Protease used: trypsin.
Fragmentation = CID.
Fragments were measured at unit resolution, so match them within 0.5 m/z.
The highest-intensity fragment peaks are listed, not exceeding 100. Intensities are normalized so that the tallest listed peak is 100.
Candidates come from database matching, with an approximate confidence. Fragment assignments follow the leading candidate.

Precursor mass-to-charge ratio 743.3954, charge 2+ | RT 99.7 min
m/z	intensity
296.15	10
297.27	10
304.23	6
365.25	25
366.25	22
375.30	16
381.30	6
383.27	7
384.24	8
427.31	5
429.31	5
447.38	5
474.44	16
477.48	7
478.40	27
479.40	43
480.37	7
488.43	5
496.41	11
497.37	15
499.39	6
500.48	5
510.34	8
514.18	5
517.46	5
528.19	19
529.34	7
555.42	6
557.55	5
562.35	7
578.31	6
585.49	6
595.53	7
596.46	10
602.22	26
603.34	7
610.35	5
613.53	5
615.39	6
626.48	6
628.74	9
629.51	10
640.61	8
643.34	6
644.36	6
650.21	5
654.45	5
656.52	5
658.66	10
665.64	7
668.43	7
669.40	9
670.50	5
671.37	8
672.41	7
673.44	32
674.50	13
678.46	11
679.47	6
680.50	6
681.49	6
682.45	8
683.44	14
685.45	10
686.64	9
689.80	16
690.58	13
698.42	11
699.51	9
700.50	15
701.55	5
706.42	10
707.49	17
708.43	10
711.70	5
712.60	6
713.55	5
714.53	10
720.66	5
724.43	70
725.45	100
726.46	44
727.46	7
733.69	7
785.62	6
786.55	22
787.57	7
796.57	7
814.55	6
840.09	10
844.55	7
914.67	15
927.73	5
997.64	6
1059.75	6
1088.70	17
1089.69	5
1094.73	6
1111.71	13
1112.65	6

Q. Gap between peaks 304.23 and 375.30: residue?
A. The spacing of 71.07 matches alanine (A), whose residue mass is 71.04.

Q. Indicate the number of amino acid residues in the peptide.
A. 13 residues in total.

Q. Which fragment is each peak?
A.
304.23 y2+ +ER
375.30 y3+ +A
474.44 y4+ +V
673.44 y6+ +AQ
786.55 y7+ +L
914.67 y8+ +Q
1088.70 y9+ +C(+71.04)
658.66 y11++ +LN
700.50 b6+
1111.71 b10+
381.30 b4-NH3+
555.42 b5-NH3+
682.45 b6-H2O+
683.44 b6-NH3+
796.57 b7-NH3+
1094.73 b10-NH3+
674.50 y6+ 13C
701.55 b6+ 13C
787.57 y7+ 13C
1089.69 y9+ 13C
1112.65 b10+ 13C

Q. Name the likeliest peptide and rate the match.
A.
  IGLNC(+71.04)QLAQVAER, 90%

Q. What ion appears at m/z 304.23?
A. The ion at m/z 304.23 is y2+, corresponding to the last 2 residues (ER), charge 1+.